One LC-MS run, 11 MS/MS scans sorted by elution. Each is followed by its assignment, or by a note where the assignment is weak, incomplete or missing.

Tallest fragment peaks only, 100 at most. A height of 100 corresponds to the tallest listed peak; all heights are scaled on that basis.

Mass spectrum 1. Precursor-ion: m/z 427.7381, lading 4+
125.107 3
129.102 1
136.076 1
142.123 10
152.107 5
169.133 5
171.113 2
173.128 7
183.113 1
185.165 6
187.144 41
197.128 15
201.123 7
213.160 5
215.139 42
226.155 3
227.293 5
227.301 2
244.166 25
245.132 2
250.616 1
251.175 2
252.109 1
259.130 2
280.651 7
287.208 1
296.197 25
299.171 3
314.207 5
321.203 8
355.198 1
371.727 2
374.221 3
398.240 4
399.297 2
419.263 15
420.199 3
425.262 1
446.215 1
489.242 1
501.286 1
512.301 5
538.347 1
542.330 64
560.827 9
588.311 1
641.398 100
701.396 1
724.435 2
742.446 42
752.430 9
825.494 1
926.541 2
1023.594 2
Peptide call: APHNPAPPTSTVIHIR
ID confidence: 90%
Could also be: none
Chemical formula: C76H122N24O21; Calculated mass: 1706.9216 Da; Mass error: +1.0 ppm
Peak annotations: 250.616: b5-NH3(2+), 259.130: b5(2+), 374.221: y10(3+), 420.199: b4, 425.262: y3, 512.301: y9(2+), 538.347: y4, 560.827: y10(2+), 825.494: y7, 926.541: y8, 1023.594: y9

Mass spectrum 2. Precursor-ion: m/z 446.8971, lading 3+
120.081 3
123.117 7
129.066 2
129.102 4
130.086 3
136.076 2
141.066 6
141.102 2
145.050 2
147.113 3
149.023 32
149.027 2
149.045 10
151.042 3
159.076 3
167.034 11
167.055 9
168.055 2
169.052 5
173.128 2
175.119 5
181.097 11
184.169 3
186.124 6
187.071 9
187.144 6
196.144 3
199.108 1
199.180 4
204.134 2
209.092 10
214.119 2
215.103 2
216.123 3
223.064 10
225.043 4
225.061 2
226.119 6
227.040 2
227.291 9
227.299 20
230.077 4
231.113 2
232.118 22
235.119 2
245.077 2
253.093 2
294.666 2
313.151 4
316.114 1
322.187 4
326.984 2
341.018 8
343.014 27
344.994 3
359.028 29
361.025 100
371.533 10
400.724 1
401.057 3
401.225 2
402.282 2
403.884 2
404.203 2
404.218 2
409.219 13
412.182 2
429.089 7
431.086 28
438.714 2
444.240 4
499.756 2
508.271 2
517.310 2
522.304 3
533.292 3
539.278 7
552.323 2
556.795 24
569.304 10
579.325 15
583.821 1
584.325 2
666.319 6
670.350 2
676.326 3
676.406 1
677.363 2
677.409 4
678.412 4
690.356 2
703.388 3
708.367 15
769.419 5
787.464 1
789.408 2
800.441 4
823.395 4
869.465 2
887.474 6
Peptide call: EPPQSPWDRVK
ID confidence: 90%
Could also be: none
Chemical formula: C60H91N17O18; Calculated mass: 1337.6728 Da; Mass error: -2.5 ppm
Peak annotations: 129.102: y1-H2O, 130.086: y1-NH3, 147.113: y1, 199.108: a2, 209.092: b2-H2O, 371.533: y9(3+), 400.724: y6(2+), 402.282: y3, 403.884: y10(3+), 404.218: y10(3+) iso1, 444.240: y7(2+), 499.756: y8-NH3(2+), 508.271: y8(2+), 517.310: y4, 556.795: y9(2+), 703.388: y5, 800.441: y6, 869.465: y7-H2O, 887.474: y7

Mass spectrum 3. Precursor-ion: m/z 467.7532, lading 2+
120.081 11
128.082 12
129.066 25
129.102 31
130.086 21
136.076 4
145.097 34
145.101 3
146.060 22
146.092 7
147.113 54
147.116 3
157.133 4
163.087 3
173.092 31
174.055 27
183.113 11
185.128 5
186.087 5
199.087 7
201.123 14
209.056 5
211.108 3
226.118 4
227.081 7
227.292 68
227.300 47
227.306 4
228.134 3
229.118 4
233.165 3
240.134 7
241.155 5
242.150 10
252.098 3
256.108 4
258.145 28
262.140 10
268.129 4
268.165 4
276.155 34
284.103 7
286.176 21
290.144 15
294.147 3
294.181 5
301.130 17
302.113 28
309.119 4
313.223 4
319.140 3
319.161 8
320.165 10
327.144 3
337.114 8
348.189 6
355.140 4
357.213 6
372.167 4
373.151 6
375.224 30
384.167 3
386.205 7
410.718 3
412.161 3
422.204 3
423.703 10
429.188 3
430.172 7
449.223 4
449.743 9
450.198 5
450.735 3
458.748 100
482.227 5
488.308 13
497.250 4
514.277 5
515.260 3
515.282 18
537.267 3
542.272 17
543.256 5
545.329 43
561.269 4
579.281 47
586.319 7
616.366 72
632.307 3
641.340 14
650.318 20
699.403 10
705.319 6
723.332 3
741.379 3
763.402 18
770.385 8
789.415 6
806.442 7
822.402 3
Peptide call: QW(kyn)AGLVEK
ID confidence: 90%
Could also be: none
Chemical formula: C42H67N11O13; Calculated mass: 933.4920 Da; Mass error: -0.1 ppm
Peak annotations: 129.066: AG internal, 129.102: y1-H2O, 130.086: y1-NH3, 147.113: y1, 201.123: VE-CO internal, 211.108: VE-H2O internal, 229.118: VE internal, 242.150: AGL internal, 258.145: y2-H2O, 276.155: y2, 301.130: b2-H2O, 302.113: b2-NH3, 319.140: b2, 357.213: y3-H2O, 372.167: b3-H2O, 373.151: b3-NH3, 375.224: y3, 429.188: b4-H2O, 430.172: b4-NH3, 458.748: precursor-H2O(2+), 488.308: y4, 542.272: b5-H2O, 543.256: b5-NH3, 545.329: y5, 616.366: y6, 641.340: b6-H2O, 770.385: b7-H2O, 789.415: y7-NH3, 806.442: y7

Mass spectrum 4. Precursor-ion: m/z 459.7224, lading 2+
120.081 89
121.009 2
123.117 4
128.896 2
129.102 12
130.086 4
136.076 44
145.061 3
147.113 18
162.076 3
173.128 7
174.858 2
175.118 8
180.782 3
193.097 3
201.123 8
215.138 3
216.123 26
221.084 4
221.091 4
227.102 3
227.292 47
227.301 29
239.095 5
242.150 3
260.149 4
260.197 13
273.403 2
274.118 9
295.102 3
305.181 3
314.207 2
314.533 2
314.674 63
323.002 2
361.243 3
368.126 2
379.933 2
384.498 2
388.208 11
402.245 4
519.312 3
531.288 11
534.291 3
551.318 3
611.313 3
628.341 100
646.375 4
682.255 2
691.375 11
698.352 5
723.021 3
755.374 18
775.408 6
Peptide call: YGM(ox)W(kyn)TIK
ID confidence: 75%
Could also be: none
Peak annotations: 129.102: y1-H2O, 130.086: y1-NH3, 136.076: Y immonium, 147.113: y1, 193.097: a2, 221.091: b2, 260.197: y2, 361.243: y3, 368.126: b3, 534.291: y4-NH3, 551.318: y4, 691.375: y6-CH4SO, 698.352: y5, 755.374: y6

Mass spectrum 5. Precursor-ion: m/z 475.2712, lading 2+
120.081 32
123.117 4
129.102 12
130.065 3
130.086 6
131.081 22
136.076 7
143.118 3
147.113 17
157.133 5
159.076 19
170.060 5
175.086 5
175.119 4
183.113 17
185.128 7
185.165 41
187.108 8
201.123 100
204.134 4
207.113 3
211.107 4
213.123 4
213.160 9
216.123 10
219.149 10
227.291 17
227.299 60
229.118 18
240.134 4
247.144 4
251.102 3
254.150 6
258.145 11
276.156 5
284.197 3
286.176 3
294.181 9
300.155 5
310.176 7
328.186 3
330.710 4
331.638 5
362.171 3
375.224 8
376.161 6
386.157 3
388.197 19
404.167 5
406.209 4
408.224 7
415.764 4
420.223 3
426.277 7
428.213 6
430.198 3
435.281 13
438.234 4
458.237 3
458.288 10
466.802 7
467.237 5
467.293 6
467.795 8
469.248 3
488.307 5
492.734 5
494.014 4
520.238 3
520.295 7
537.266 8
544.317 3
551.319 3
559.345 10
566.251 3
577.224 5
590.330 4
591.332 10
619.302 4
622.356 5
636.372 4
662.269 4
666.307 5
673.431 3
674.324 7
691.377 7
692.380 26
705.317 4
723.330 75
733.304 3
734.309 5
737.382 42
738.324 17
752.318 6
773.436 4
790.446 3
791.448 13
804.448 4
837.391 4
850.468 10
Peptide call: VIDALQYK
ID confidence: 98%
Could also be: none
Chemical formula: C44H72N10O13; Calculated mass: 948.5280 Da; Mass error: -0.2 ppm
Peak annotations: 129.102: y1-H2O, 130.086: y1-NH3, 136.076: Y immonium, 147.113: y1, 185.165: a2, 213.160: b2, 310.176: y2, 328.186: b3, 420.223: y3-H2O, 438.234: y3, 551.319: y4, 622.356: y5, 737.382: y6, 850.468: y7

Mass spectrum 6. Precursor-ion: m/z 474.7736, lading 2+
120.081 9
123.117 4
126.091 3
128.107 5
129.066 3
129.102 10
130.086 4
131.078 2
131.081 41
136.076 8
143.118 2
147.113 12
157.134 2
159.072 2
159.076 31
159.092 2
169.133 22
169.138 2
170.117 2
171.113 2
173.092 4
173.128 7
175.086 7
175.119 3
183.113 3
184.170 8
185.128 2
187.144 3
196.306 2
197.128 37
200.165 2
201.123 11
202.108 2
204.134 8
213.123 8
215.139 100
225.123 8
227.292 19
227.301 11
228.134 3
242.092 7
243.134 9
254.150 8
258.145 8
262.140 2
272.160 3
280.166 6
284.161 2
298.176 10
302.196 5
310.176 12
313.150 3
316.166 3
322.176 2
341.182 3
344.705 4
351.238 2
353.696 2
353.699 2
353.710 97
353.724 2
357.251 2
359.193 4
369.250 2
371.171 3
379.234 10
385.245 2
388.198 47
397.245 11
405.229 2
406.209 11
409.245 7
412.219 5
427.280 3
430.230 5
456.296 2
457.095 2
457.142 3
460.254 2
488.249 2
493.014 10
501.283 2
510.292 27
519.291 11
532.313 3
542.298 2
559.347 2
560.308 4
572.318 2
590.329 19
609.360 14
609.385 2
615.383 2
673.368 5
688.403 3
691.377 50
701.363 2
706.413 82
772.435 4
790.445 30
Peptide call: EIPVTVYK
ID confidence: 99%
Could also be: none
Chemical formula: C45H73N9O13; Calculated mass: 947.5328 Da; Mass error: -0.1 ppm
Peak annotations: 129.102: y1-H2O, 130.086: y1-NH3, 136.076: Y immonium, 147.113: y1, 215.139: a2, 225.123: b2-H2O, 243.134: b2, 280.166: PVT-H2O internal, 298.176: PVT internal, 310.176: y2, 322.176: b3-H2O, 344.705: y6-H2O(2+), 353.710: y6(2+), 397.245: PVTV internal, 409.245: y3, 510.292: y4, 560.308: PVTVY internal, 609.360: y5, 688.403: y6-H2O, 706.413: y6

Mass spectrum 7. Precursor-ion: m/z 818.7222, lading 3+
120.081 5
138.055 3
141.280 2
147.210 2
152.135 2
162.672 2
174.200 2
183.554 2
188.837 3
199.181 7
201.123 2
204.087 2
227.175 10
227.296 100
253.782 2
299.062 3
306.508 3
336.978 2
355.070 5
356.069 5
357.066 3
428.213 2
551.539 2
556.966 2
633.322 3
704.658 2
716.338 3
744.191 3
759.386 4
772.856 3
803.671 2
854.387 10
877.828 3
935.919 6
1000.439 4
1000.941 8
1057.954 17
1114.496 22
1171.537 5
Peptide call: LLIDEYYNEEGLQN(deam)GEGQRGR
ID confidence: 80%
Could also be: LLIDEYYN(deam)EEGLQNGEGQRGR [5%]
Too few site-determining ions to place the modification firmly.
Peak annotations under the best match: 199.181: a2, 227.175: b2, 428.213: EGLQ internal, 759.386: y7, 772.856: y14(2+), 854.387: y15(2+), 935.919: y16(2+), 1000.439: y17(2+), 1000.941: y17(2+) iso1, 1057.954: y18(2+), 1114.496: y19(2+)

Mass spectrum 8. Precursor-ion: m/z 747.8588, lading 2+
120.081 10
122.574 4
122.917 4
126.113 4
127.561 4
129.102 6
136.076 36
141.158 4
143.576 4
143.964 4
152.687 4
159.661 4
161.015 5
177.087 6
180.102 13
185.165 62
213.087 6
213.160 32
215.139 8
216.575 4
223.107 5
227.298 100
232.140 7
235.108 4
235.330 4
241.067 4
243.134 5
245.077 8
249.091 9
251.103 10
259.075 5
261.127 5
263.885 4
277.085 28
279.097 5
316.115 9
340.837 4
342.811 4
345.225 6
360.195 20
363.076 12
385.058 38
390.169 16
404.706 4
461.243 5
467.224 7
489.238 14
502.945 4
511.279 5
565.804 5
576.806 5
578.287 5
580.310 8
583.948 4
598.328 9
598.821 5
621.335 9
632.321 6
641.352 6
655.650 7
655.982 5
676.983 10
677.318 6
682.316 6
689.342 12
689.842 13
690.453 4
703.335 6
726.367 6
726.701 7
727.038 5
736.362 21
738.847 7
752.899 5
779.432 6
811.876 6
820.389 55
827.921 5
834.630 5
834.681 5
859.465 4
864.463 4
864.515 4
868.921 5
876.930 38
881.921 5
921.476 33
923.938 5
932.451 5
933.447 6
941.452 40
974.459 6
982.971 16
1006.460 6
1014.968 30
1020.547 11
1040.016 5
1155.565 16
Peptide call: ELSHLPSLYDYSA
ID confidence: 45%
Could also be: none
Peak annotations: 136.076: Y immonium, 177.087: y2, 215.139: a2, 243.134: b2, 467.224: b4, 578.287: b10(2+), 580.310: b5, 703.335: b12(2+), 738.847: precursor-H2O(2+), 859.465: b8-H2O, 1155.565: b10

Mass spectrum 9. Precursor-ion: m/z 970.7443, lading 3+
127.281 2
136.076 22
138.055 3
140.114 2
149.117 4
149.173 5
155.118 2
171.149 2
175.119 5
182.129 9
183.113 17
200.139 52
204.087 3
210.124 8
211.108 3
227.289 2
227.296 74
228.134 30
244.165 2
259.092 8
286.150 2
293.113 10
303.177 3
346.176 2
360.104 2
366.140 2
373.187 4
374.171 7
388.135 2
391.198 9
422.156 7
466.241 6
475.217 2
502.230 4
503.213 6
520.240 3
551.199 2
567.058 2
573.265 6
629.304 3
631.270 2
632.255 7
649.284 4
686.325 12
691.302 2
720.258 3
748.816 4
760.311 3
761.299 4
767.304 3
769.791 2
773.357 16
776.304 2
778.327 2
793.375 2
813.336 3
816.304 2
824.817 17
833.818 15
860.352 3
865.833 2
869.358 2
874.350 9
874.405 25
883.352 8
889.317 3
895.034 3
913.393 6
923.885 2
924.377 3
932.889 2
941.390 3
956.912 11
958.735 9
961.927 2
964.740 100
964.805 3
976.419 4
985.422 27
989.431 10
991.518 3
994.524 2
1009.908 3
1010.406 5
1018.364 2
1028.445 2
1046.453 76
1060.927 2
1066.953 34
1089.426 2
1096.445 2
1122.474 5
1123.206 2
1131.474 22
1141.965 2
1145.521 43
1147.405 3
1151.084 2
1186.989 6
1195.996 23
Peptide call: QVYEEEYGSSLEDDVVGDTSGYYQR and a sodium ion in place of a proton (+21.982 Da), position not fixed by the fragments
ID confidence: 90%
Could also be: none
Peak annotations: 136.076: Y immonium, 175.119: y1, 200.139: a2, 210.124: b2-H2O, 211.108: b2-NH3, 228.134: b2, 259.092: EE internal, 286.150: y2-NH3, 293.113: YE internal, 303.177: y2, 373.187: b3-H2O, 374.171: b3-NH3, 388.135: EEE internal, 391.198: b3, 422.156: YEE internal, 466.241: y3, 502.230: b4-H2O, 503.213: b4-NH3, 520.240: b4, 551.199: YEEE internal, 573.265: y10(2+), 629.304: y4, 631.270: b5-H2O, 632.255: b5-NH3, 649.284: b5, 686.325: y5, 691.302: y12(2+), 748.816: y13(2+), 760.311: b6-H2O, 761.299: b6-NH3, 773.357: y6, 778.327: b6, 813.336: y14(2+), 874.405: y7, 895.034: y23(3+), 913.393: y16(2+), 941.390: b7, 956.912: y17(2+), 964.740: precursor-H2O(3+), 976.419: y18-H2O(2+), 985.422: y18(2+), 989.431: y8, 1028.445: y9-H2O, 1046.453: y9, 1066.953: y19(2+), 1122.474: y20-H2O(2+), 1131.474: y20(2+), 1145.521: y10, 1186.989: y21-H2O(2+), 1195.996: y21(2+)

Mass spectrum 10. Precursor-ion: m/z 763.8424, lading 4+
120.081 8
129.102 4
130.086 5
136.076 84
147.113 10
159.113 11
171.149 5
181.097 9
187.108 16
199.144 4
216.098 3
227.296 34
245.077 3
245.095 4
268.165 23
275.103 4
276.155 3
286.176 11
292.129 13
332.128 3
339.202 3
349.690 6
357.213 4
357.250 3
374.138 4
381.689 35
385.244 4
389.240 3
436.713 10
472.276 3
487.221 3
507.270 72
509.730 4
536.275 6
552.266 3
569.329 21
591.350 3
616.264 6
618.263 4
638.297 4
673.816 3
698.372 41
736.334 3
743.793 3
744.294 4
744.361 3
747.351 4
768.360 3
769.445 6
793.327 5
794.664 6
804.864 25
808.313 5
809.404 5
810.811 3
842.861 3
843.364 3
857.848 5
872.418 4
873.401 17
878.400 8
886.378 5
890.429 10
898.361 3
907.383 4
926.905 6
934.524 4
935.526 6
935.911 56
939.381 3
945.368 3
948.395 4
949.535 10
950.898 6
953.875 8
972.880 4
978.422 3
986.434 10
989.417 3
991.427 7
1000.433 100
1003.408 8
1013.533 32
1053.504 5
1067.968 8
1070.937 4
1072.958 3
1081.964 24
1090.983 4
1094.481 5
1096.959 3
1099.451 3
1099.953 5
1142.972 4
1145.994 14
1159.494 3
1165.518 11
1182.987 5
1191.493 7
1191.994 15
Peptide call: VSVVANTPSGPVEAFDFDEYQPEM(ox)LEK with a potassium ion in place of a proton (+37.956 Da); the site is not settled
ID confidence: 90%
Could also be: none
Peak annotations: 120.081: F immonium, 129.102: y1-H2O, 130.086: y1-NH3, 136.076: Y immonium, 147.113: y1, 159.113: a2, 187.108: b2, 268.165: b3-H2O, 276.155: y2, 286.176: b3, 349.690: y6-CH4SO(2+), 357.213: SVVA internal, 357.250: a4, 374.138: PEM(ox) internal, 381.689: y6(2+), 385.244: b4, 389.240: y3, 436.713: y7-H2O(2+), 472.276: y4-CH4SO, 487.221: PEM(ox)L internal, 536.275: y4, 616.264: PEM(ox)LE internal, 698.372: y6-CH4SO, 744.361: y6-H2O, 872.418: y7-H2O, 873.401: y7-NH3, 890.429: y7, 972.880: y15(2+), 1070.937: y17(2+), 1099.451: y18(2+), 1099.953: y18(2+) iso1, 1142.972: y19(2+), 1159.494: y20-CH4SO(2+), 1165.518: y9-NH3, 1182.987: y20-NH3(2+), 1191.493: y20(2+), 1191.994: y20(2+) iso1

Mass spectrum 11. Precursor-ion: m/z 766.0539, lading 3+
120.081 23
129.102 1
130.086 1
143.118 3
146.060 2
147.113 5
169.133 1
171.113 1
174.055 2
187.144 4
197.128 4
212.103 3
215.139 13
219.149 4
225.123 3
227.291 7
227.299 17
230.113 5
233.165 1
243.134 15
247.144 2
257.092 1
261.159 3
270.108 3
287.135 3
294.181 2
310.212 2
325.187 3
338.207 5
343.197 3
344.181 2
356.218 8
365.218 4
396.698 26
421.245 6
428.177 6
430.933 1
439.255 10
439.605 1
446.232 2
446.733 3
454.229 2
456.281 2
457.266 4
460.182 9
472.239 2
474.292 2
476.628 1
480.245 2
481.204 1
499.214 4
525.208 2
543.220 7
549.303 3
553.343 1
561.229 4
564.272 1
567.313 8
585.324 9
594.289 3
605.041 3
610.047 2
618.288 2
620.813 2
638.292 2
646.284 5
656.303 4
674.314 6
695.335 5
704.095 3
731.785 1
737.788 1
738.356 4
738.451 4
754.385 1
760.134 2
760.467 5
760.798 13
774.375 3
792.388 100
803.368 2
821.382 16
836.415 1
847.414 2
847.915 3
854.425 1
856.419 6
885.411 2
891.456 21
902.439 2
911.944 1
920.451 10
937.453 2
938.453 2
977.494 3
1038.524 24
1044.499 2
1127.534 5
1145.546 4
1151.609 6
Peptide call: ELLTQPGDW(kyn)TLFVPTNDAFK
ID confidence: 90%
Could also be: none
Chemical formula: C106H158N24O33; Calculated mass: 2295.1423 Da; Mass error: -1.1 ppm
Peak annotations: 120.081: F immonium, 129.102: y1-H2O, 130.086: y1-NH3, 147.113: y1, 169.133: VP-CO internal, 197.128: VP internal, 212.103: TQ-H2O internal, 215.139: a2, 219.149: FV-CO internal, 225.123: b2-H2O, 230.113: TQ internal, 233.165: LF-CO internal, 243.134: b2, 247.144: FV internal, 261.159: LF internal, 270.108: PGD internal, 294.181: y2, 325.187: LTQ-H2O internal, 338.207: b3-H2O, 343.197: LTQ internal, 356.218: b3, 365.218: y3, 396.698: y7(2+), 428.177: PTND internal, 439.255: b4-H2O, 446.232: y8(2+), 446.733: y8(2+) iso1, 456.281: LLTQ internal, 457.266: b4, 460.182: PGDW(kyn) internal, 480.245: y4, 499.214: PTNDA internal, 561.229: PGDW(kyn)T internal, 567.313: b5-H2O, 585.324: b5, 594.289: y5, 646.284: PTNDAF internal, 674.314: PGDW(kyn)TL internal, 695.335: y6, 774.375: y7-H2O, 792.388: y7, 836.415: b8-H2O, 847.414: y15-H2O(2+), 847.915: y15-H2O(2+) iso1, 854.425: b8, 856.419: y15(2+), 891.456: y8, 920.451: y16(2+), 1038.524: y9, 1044.499: b9, 1127.534: b10-H2O, 1145.546: b10, 1151.609: y10

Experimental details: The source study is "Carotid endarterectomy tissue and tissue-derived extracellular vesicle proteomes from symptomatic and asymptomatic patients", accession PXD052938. The sample material stems from Homo sapiens. Digestion enzyme: trypsin. Spectra from Orbitrap Exploris 480, fragmentation method HCD.